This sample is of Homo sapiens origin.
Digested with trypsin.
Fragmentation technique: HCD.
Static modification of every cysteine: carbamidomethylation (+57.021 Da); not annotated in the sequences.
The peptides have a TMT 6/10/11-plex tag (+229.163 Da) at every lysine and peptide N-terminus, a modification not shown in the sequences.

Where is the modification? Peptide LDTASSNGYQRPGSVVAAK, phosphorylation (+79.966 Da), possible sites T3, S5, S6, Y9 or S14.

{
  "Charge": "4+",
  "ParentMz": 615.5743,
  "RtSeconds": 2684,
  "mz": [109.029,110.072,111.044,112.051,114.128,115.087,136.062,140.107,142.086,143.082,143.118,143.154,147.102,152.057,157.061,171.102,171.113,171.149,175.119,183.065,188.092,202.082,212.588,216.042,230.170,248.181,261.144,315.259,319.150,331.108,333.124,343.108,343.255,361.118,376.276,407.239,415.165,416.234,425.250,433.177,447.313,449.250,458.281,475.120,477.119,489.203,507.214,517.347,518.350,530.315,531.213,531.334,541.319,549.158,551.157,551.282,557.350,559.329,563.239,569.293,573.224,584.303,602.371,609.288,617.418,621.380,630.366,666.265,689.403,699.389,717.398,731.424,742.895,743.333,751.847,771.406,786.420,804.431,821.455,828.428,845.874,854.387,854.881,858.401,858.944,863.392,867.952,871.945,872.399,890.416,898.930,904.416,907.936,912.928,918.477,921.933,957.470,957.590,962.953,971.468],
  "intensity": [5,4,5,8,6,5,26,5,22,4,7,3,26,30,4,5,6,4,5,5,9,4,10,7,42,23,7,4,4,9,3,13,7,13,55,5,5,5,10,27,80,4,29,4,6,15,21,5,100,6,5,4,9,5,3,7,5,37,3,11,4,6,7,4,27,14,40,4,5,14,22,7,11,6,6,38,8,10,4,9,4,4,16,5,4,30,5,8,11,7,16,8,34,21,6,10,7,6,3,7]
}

Checked against y11(2+) at 742.895, y12(2+) at 771.406 and b6 at 804.431: Y9 fits, no fit for S6. The ions b5 at 717.398, y11(2+) at 742.895 and y12(2+) at 771.406 fit Y9 and not S5. Evidence: y10(2+) at 621.380, b11(2+) at 751.847 and y8 at 957.590. Fits Y9. Does not fit S14. The peptide is LDTASSNGY[Phospho]QRPGSVVAAK; the site is Y9.

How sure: 99%
Fragment ions: 115.087 (AA-CO internal), 143.082 (AA internal), 143.118 (VA-CO internal), 171.113 (VA internal), 202.082 (SN internal), 216.042 (imm Y(ph)), 230.170 (whole tag), 315.259 (a1), 343.255 (b1), 376.276 (y1), 447.313 (y2), 458.281 (b2), 518.350 (y3), 531.334 (a3), 541.319 (b3-H2O), 557.350 (y9(2+)), 559.329 (b3), 602.371 (a4), 617.418 (y4), 621.380 (y10(2+)), 630.366 (b4), 689.403 (a5), 699.389 (b5-H2O), 717.398 (b5), 742.895 (y11(2+)), 743.333 (b11-NH3(2+)), 751.847 (b11(2+)), 771.406 (y12(2+)), 786.420 (b6-H2O), 804.431 (b6), 828.428 (y13(2+)), 863.392 (b14-H2O(2+)), 871.945 (y14(2+)), 872.399 (b14(2+)), 912.928 (b15-H2O(2+)), 918.477 (b7), 921.933 (b15(2+)), 957.590 (y8), 962.953 (b16-NH3(2+)), 971.468 (b16(2+))